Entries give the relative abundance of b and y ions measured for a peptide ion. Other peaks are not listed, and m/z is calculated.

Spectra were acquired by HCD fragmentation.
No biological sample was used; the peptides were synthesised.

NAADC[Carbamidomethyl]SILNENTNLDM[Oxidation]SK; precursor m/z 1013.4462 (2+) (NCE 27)
147.113:5 (y1)
186.087:43 (b2)
234.145:16 (y2)
257.124:24 (b3)
372.151:31 (b4)
381.180:24 (y3)
496.207:50 (y4)
532.182:14 (b5)
609.291:21 (y5)
619.214:20 (b6)
723.334:26 (y6)
732.298:26 (b7)
824.382:24 (y7)
827.874:2 (y14++)
845.382:13 (b8)
885.388:1 (y15++)
920.906:3 (y16++)
938.425:40 (y8)
956.425:1 (y17++)
959.425:6 (b9)
1067.467:37 (y9)
1088.468:10 (b10)
1181.510:92 (y10)
1202.511:1 (b11)
1294.594:100 (y11)
1407.678:20 (y12)
1417.601:1 (b13)
1494.710:25 (y13)
1530.685:3 (b14)
1654.741:11 (y14)
1769.768:12 (y15)
1840.805:2 (y16)

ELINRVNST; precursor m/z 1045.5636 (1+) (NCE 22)
243.134:3 (b2)
356.218:68 (b3)
626.362:4 (b5)
690.353:79 (y6)
803.437:19 (y7)
916.521:6 (y8)
926.505:100 (b8)

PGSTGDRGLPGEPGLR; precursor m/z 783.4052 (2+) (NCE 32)
155.081:12 (b2)
175.119:42 (y1)
242.114:4 (b3)
442.277:100 (y4)
515.210:4 (b6)
526.304:51 (y10++)
611.297:3 (b13++)
639.807:3 (b14++)
671.311:8 (b7)
696.349:4 (b15++)
706.368:5 (y14++)
725.394:20 (y7)
728.332:5 (b8)
734.879:4 (y15++)
838.478:3 (y8)
841.416:13 (b9)
895.500:11 (y9)
995.490:4 (b11)
1124.533:52 (b12)
1278.607:3 (b14)
1391.691:9 (b15)

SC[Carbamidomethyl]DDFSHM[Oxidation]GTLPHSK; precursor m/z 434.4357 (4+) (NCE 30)
147.113:16 (y1)
234.145:30 (y2)
234.632:34 (y4++)
248.070:29 (b2)
363.097:4 (b3)
371.204:27 (y3)
458.215:2 (y12+++)
468.257:100 (y4)
478.124:6 (b4)
512.256:18 (y9++)
555.772:29 (y10++)
581.341:10 (y5)
629.306:22 (y11++)
682.388:2 (y6)
686.819:8 (y12++)
739.410:16 (y7)
744.333:3 (y13++)
886.445:7 (y8)

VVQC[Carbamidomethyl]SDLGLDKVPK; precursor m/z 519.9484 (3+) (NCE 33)
147.113:11 (y1)
199.144:32 (b2)
236.168:1 (y4++)
244.166:100 (y2)
293.682:1 (y5++)
327.203:6 (b3)
343.234:8 (y3)
350.224:3 (y6++)
378.734:7 (y7++)
435.276:11 (y8++)
471.329:9 (y4)
492.790:3 (y9++)
536.306:13 (y10++)
586.356:9 (y5)
608.306:1 (b11++)
616.321:22 (y11++)
680.350:15 (y12++)
689.292:2 (b6)
699.440:4 (y6)
729.885:9 (y13++)
756.461:16 (y7)
859.398:1 (b8)
869.545:6 (y8)
972.482:1 (b9)
984.572:3 (y9)
1071.604:6 (y10)
1215.604:2 (b11)
1231.635:3 (y11)